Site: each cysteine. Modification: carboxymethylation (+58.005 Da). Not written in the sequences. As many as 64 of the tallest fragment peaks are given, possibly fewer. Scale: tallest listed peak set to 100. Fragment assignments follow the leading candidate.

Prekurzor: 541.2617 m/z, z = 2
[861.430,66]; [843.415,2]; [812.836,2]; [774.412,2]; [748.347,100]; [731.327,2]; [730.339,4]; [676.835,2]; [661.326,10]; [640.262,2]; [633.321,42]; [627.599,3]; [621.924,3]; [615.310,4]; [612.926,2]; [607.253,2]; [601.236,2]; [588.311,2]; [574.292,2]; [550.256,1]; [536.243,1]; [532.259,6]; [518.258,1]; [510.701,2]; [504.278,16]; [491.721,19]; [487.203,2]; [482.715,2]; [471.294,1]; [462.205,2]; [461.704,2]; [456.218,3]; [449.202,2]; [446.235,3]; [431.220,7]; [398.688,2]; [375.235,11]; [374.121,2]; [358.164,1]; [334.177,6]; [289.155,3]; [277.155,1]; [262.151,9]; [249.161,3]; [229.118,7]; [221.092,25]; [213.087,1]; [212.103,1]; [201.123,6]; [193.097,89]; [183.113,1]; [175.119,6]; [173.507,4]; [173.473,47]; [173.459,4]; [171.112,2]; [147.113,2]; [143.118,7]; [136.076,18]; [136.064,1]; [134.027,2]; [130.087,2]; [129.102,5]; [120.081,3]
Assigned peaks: y1 +R = 175.119; y2 +S = 262.151; y3 +L = 375.235; y4 +E = 504.278; y5 +E = 633.321; y6 +D = 748.347; y7 +L = 861.430; y7++ = 431.220; b2 +GY = 221.092; b3 +L = 334.177; b4 +D = 449.202; y5-H2O = 615.310; y6-H2O = 730.339; y6-NH3 = 731.327; y7-H2O = 843.415; a2 = 193.097; precursor-H2O++ = 532.259; int(LS-H2O) = 183.113; int(LS) = 201.123; int(LD) = 229.118; int(YL-CO) = 249.161; int(YL) = 277.155; int(LDE) = 358.164; int(DEE) = 374.121; int(LDEE) = 487.203; imm(Y) = 136.076
Best candidate: GYLDEELSR
ID confidence: 99%
PTMs: none; Formula: C46H72N12O18; Matched intensity: 74%; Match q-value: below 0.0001

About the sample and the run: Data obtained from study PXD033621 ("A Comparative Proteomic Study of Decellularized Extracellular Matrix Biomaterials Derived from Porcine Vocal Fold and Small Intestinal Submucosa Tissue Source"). Taxonomy: Sus scrofa. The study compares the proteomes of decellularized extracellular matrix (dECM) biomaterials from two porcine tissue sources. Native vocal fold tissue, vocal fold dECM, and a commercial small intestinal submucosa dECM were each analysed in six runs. Experimental condition: material: vocal fold; treatment: native (not decellularized). Protein cleavage by trypsin. Instrument for these spectra: Orbitrap Fusion.